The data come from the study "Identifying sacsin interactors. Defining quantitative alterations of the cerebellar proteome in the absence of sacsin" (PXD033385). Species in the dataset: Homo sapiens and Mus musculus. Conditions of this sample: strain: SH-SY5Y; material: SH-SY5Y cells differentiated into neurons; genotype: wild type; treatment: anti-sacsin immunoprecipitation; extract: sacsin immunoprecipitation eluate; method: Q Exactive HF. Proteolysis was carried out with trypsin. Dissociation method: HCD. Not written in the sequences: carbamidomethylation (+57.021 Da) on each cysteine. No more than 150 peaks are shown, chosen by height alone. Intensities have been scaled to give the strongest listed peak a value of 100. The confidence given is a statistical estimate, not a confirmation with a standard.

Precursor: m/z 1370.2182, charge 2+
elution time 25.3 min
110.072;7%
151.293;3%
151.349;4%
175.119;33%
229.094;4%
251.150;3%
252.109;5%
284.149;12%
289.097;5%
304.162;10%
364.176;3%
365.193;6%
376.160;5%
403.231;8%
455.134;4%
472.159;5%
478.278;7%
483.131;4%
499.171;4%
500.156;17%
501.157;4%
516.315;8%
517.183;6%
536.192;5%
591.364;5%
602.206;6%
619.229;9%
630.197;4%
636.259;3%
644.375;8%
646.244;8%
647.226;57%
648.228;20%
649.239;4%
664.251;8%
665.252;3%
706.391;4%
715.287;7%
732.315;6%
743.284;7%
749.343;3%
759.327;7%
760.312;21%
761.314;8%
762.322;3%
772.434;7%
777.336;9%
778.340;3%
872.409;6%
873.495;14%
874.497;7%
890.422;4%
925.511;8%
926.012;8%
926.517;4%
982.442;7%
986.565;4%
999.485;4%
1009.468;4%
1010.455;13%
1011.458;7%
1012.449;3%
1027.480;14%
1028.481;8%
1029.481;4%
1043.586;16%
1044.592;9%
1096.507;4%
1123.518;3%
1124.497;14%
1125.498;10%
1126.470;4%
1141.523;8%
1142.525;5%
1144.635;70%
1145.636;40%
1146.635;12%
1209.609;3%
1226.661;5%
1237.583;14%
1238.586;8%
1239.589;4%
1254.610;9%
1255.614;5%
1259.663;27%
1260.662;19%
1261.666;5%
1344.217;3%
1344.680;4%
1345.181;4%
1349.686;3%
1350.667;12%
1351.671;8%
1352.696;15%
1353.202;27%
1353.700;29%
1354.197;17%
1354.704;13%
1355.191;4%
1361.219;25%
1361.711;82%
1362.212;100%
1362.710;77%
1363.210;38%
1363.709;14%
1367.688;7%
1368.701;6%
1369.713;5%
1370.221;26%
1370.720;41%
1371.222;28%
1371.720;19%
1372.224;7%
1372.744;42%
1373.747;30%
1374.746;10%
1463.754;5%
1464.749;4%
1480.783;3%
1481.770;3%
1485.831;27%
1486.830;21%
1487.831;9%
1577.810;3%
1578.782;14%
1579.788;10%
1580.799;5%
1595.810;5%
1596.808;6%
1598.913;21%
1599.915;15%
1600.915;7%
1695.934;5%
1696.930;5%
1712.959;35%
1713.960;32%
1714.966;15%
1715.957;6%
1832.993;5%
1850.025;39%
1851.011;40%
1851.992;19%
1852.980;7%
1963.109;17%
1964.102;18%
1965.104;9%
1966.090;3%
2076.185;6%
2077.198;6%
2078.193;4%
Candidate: QCNNFLLHNLILDTGITQQLVER, probability 99%
Modifications: only the fixed ones
Formula: C119H195N35O37S
Explained intensity: 82%
Fragment assignments: precursor-17^2+i = 1362.212, precursor-17^2 = 1361.711, precursor-17^2+2i = 1362.710, y10 = 1144.635, b5-17 = 647.226, y12 = 1372.744, precursor^2+i = 1370.720, y10+i = 1145.636, y16 = 1850.025, precursor-17^2+3i = 1363.210, y15 = 1712.959, y1 = 175.119, y15+i = 1713.960, y12+i = 1373.747, precursor^2+2i = 1371.222, y11 = 1259.663, y13 = 1485.831, precursor^2 = 1370.221, precursor-18^2 = 1361.219, y14 = 1598.913, b6-17 = 760.312, y13+i = 1486.830, b5-17+i = 648.228, precursor^2+3i = 1371.720, y11+i = 1260.662, y17+i = 1964.102, b4-17 = 500.156, y17 = 1963.109, y9 = 1043.586, y15+2i = 1714.966, y14+i = 1599.915, b9-17 = 1124.497, b10-17 = 1237.583, b8 = 1027.480, b13-17 = 1578.782, b8-17 = 1010.455, y10+2i = 1146.635, b11-17 = 1350.667, y2 = 304.162, b9-17+i = 1125.498, y12+2i = 1374.746, b13-17+i = 1579.788, y17+2i = 1965.104, y13+2i = 1487.831, y9+i = 1044.592, b10 = 1254.610, b6 = 777.336, b11-17+i = 1351.671, y3 = 403.231, b10-17+i = 1238.586, b5 = 664.251, b9 = 1141.523, b5-18 = 646.244, b6-17+i = 761.314, b8+i = 1028.481, y5 = 644.375, y16^2+i = 926.012, y4 = 516.315, y16^2 = 925.511, LLHN internal = 478.278, b6-18 = 759.327, y14+2i = 1600.915, b11 = 1367.688, imm H = 110.072, b8-17+i = 1011.458, y6 = 772.434, b7-18 = 872.409, y18 = 2076.185, y18+i = 2077.198, LHN internal = 365.193, b11+i = 1368.701, b13+i = 1596.808, y15+3i = 1715.957, b4 = 517.183, b2 = 289.097, b13 = 1595.810, b13-17+2i = 1580.799, y15-17 = 1695.934, b12-17 = 1463.754, y11+2i = 1261.666, y16-17 = 1832.993, b11+2i = 1369.713, CNNF internal = 536.192, b10+i = 1255.614, NNF internal = 376.160, HN internal = 252.109, b9+i = 1142.525, y15-17+i = 1696.930, b4-17+i = 501.157, y16^2+2i = 926.517, b7 = 890.422, y18+2i = 2078.193, y8 = 986.565, b10-17+2i = 1239.589, b12-17+i = 1464.749, b8+2i = 1029.481, b8-18 = 1009.468, NN internal = 229.094, a8 = 999.485, b4-18 = 499.171, b12 = 1480.783, b9-18 = 1123.518, LH internal = 251.150, a5 = 636.259, b11-18 = 1349.686, a6 = 749.343, b6-17+2i = 762.322, b5+i = 665.252, b6+i = 778.340